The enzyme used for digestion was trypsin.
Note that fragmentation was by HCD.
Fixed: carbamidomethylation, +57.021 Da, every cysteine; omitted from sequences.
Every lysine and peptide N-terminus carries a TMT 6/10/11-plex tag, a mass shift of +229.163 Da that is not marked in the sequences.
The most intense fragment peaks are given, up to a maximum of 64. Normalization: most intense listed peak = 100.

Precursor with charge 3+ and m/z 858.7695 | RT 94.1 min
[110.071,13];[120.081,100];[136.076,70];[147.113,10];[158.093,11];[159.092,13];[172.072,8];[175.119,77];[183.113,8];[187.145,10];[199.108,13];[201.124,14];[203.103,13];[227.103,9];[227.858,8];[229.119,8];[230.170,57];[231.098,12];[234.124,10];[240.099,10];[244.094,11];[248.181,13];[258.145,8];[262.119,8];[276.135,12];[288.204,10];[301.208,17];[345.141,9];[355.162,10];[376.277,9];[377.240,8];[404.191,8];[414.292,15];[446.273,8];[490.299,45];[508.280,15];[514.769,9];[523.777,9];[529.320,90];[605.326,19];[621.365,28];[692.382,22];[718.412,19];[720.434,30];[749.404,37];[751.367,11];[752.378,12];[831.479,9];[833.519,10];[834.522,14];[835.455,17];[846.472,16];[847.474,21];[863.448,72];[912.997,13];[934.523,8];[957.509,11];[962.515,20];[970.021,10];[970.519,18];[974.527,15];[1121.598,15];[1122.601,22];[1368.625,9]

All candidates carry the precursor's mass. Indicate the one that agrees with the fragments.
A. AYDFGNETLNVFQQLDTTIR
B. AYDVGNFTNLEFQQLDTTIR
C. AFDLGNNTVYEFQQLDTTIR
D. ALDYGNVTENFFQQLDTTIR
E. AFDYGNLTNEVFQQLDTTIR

D, namely ALDYGNVTENFFQQLDTTIR. The b and y ions that match come to 9 for A, 10 for B, 9 for C, 15 for D and 9 for E.

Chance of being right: 99%
Explained peaks:
immonium F: 120.081
immonium Y: 136.076
y1-NH3: 158.093
int GN: 172.072
y1: 175.119
int VT-H2O: 183.113
int VT: 201.124
int TT: 203.103
int LD: 229.119
tag ion: 230.170
int TE: 231.098
int NF-CO: 234.124
int EN: 244.094
int NF: 262.119
int FQ: 276.135
y2: 288.204
b1: 301.208
int TEN: 345.141
int FQQ: 404.191
b2: 414.292
y4: 490.299
b3: 529.320
y5: 605.326
b4: 692.382
y6: 718.412
b5: 749.404
a6: 835.455
y7: 846.472
b6: 863.448
a7: 934.523
y8-NH3: 957.509
b7: 962.515
y8: 974.527
y9: 1121.598